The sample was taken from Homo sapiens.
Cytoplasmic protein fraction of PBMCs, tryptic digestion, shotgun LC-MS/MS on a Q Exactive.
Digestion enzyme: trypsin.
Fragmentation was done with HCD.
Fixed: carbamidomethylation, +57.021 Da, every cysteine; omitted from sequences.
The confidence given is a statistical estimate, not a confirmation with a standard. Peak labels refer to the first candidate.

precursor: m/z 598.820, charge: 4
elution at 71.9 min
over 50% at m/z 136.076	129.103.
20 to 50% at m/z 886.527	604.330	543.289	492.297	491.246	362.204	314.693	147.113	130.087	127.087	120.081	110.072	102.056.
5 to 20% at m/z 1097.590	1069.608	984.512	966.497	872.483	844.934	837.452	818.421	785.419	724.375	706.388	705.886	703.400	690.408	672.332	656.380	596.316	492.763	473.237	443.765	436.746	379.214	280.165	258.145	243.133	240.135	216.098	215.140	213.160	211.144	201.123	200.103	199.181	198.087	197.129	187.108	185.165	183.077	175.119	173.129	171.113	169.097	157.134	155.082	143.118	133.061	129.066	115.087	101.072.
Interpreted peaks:
m/z 129.103: y1-18
m/z 136.076: imm(Y)
m/z 604.330: y5
m/z 362.204: y3
m/z 147.113: y1
m/z 491.246: y4
m/z 102.056: imm(E)
m/z 543.289: b4
m/z 130.087: y1-17
m/z 101.072: imm(Q)
m/z 703.400: y6
m/z 258.145: y2-17
m/z 984.512: b8
m/z 785.419: b6
m/z 844.934: b14(2+)
m/z 473.237: y4-18
m/z 1097.590: b9
m/z 818.421: y7
m/z 1069.608: a9
m/z 656.380: b5
m/z 966.497: b8-18
m/z 706.388: b12(2+) iso1
m/z 492.763: b8(2+)
m/z 705.886: b12(2+)
Candidate: RKEEIEAQIKANYDVLESQK picked at isotope +1, high
Modifications: none; Calculated mass: 2390.2442 Da; Bonds covered: 12 of 19; Source protein: 26S proteasome non-ATPase regulatory subunit 9 (PSMD9, O00233); Observed mass: 2391.251 Da (M+1 peak); Order not fixed by the main ion series: R1-E4, A7-Q8, K10-N12, S18-Q19